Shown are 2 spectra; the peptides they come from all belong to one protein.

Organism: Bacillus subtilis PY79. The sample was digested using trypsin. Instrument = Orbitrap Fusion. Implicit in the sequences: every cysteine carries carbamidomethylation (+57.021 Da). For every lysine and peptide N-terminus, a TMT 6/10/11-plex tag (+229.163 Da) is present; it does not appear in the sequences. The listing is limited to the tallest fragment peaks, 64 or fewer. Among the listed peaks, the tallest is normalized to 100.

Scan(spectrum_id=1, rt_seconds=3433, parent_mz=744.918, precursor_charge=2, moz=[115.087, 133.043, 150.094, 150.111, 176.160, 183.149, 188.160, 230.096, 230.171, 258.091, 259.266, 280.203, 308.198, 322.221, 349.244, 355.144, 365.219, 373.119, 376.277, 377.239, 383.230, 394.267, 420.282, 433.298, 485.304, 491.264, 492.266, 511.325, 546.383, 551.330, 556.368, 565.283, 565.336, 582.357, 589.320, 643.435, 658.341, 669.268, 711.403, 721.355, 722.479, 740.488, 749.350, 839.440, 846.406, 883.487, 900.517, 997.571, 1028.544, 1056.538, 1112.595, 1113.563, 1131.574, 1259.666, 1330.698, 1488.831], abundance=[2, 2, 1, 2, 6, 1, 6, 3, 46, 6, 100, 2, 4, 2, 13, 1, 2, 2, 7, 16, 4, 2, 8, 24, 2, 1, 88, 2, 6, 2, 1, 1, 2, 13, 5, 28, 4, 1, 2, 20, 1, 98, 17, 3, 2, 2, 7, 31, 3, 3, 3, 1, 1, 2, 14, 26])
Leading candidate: FDPCPPIGK [0.99]
Annotated peaks:
740.488	y5
492.266	b2
230.171	tag ion
997.571	y7
643.435	y4
1488.831	precursor
433.298	y2
721.355	a4
749.350	b4
377.239	b1
349.244	a1
900.517	y6
376.277	y1
258.091	internal PC
546.383	y3
589.320	b3
308.198	internal PPI
1028.544	a7
230.096	internal PC-CO
1112.595	y8
1056.538	b7
322.221	y4^2
133.043	Imm-C(cam)
846.406	b5
883.487	y6-NH3
365.219	internal PPIG
373.119	internal DPC
1113.563	b8
355.144	internal PCP
565.283	internal PCPPI

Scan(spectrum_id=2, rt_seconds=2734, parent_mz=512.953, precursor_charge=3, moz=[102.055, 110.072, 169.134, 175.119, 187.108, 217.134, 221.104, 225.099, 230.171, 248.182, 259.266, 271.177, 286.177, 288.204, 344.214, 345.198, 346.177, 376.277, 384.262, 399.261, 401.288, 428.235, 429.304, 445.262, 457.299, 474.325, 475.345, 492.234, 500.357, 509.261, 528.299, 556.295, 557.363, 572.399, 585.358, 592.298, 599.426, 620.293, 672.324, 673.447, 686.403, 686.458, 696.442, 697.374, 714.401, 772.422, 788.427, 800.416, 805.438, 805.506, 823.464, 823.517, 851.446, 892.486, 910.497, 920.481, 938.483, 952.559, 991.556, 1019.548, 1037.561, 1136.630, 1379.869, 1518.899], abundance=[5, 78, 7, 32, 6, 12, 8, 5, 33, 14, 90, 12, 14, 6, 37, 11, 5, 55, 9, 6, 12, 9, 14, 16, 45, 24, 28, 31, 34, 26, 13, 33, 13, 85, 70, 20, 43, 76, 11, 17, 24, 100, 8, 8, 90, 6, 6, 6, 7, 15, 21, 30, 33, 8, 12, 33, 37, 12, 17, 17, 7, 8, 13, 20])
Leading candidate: DM(ox)QPFTPVK [0.99]
Annotated peaks:
572.399	y3
620.293	b3
376.277	y1
556.295	b3-CH4SO
230.171	tag ion
492.234	b2
475.345	y2
592.298	a3
673.447	y4
345.198	b1
428.235	b2-CH4SO
800.416	b5-CH4SO
346.177	internal PFT

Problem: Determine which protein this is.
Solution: Protein CotJA (cotJA, Q45536).

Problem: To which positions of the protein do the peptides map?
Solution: DMQPFTPVK (3-11), FDPCPPIGK (20-28).

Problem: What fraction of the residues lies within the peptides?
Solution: Covered residues: 18/82 (22%).